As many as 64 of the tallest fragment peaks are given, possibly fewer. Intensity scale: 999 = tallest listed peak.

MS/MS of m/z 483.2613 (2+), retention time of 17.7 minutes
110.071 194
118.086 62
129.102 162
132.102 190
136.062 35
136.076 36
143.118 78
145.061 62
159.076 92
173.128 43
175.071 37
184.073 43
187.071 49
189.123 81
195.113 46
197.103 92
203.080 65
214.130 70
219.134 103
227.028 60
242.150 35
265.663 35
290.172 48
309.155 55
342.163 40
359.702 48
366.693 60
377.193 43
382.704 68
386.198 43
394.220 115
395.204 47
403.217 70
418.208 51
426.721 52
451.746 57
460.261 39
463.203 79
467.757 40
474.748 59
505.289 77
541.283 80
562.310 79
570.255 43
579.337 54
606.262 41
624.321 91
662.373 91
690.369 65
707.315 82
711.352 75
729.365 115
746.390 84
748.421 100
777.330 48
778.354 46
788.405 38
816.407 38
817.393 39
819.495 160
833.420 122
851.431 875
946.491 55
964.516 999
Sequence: GRYKGQSGI (confidence 0.90)
Modified residues: none | Formula: C41H68N14O13 | Error: -1.0 ppm | Bonds covered: 7 of 8 | From protein: ATP-dependent DNA helicase Q1 (RECQL, P46063) | Precursor neutral mass: 964.508 Da | Stretches of unproven order: G1-R2
Ions assigned: 132.102 = y1, 136.076 = Y immonium, 189.123 = y2, 197.103 = b2-NH3, 214.130 = b2, 377.193 = b3, 474.748 = parent-NH3++, 505.289 = b4, 562.310 = b5, 662.373 = a6, 690.369 = b6, 816.407 = b8-H2O, 817.393 = b8-NH3

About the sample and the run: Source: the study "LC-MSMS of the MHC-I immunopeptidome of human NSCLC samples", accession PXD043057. Sample: Homo sapiens. The sample: material: lung tumor tissue; clinical group: non-small cell lung carcinoma; extract: MHC class I immunoprecipitation (W6/32), eluted peptides. The samples were not digested with a protease. Source instrument: orbitrap.